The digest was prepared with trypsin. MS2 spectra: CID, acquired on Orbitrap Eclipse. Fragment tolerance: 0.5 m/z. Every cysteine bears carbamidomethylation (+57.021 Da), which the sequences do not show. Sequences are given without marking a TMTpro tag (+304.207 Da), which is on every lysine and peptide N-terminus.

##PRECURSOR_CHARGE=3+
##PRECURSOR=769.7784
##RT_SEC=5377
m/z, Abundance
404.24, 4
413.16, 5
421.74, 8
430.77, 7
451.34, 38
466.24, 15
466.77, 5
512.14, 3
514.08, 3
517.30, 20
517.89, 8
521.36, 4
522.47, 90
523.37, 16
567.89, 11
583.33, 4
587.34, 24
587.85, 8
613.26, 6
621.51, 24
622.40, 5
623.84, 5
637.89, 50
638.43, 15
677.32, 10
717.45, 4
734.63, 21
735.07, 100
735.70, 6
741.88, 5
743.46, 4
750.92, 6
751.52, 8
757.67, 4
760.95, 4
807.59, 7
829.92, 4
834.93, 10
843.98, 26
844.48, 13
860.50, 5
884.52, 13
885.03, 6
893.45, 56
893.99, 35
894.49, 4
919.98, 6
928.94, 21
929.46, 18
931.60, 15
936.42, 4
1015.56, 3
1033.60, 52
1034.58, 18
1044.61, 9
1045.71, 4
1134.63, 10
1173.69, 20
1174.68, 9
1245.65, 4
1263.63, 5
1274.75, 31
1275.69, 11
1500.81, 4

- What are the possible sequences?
  - VNLGTAALETPEWVAK: 99%

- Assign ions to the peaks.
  [(451.34, "y1 +K"), (522.47, "y2 +A"), (621.51, "y3 +V"), (807.59, "y4 +W"), (936.42, "y5 +E"), (1033.60, "y6 +P"), (517.30, "y6 2+"), (1134.63, "y7 +T"), (567.89, "y7 2+"), (1263.63, "y8 +E"), (860.50, "b6"), (931.60, "b7 +A"), (1044.61, "b8 +L"), (1173.69, "b9 +E"), (587.34, "b9 2+"), (1274.75, "b10 +T"), (637.89, "b10 2+"), (1500.81, "b12 +PE"), (843.98, "b13 2+ +W"), (893.45, "b14 2+ +V"), (928.94, "b15 2+ +A"), (1015.56, "y6-H2O"), (1245.65, "y8-H2O"), (677.32, "b11-H2O 2+"), (741.88, "b12-H2O 2+"), (834.93, "b13-H2O 2+"), (884.52, "b14-H2O 2+"), (919.98, "b15-H2O 2+"), (523.37, "y2 13C"), (622.40, "y3 13C"), (1034.58, "y6 13C"), (1045.71, "b8 13C"), (1174.68, "b9 13C"), (1275.69, "b10 13C")]